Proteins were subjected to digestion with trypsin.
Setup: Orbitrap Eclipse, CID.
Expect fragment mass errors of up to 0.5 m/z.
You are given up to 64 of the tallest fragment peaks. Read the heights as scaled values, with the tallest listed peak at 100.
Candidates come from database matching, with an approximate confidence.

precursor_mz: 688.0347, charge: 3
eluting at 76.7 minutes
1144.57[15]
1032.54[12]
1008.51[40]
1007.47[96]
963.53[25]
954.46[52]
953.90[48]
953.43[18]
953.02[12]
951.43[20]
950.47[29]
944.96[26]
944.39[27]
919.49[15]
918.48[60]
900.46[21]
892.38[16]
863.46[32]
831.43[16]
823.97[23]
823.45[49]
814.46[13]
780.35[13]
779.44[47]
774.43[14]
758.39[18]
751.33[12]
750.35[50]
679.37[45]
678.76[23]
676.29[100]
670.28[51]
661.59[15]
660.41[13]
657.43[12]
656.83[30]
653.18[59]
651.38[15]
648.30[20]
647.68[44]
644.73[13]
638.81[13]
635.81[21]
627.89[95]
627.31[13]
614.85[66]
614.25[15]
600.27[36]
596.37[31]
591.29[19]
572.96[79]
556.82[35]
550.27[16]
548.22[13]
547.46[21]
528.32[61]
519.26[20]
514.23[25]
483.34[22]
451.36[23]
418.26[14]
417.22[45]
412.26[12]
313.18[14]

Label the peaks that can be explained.
417.22,y3
679.37,y5
750.35,y6
863.46,y7
950.47,y8
1007.47,y9
1144.57,y10
572.96,y10²⁺
644.73,y12²⁺
758.39,y14²⁺
547.46,b2
660.41,b3
774.43,b4
831.43,b5
918.48,b6
528.32,b7²⁺
556.82,b8²⁺
600.27,b9²⁺
656.83,b10²⁺
944.39,b15²⁺
514.23,y4-H2O
900.46,b6-H2O
591.29,b9-H2O²⁺
519.26,a2 or b7-H2O²⁺
751.33,y6 isotope
919.49,b6 isotope
951.43,y8 isotope
1008.51,y9 isotope

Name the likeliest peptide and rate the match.
#1 (tmtpro)-LELNGSHGSLAFDLER (almost certain)

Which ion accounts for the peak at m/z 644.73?
That's y12²⁺ at m/z 644.73, in other words the last 12 residues (GSHGSLAFDLER), charge 2+.

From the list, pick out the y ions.
y3, y5, y6, y7, y8, y9, y10, y12 and y14.

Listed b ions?
b2, b3, b4, b5, b6, b7, b8, b9, b10 and b15.

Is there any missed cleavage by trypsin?
No, none.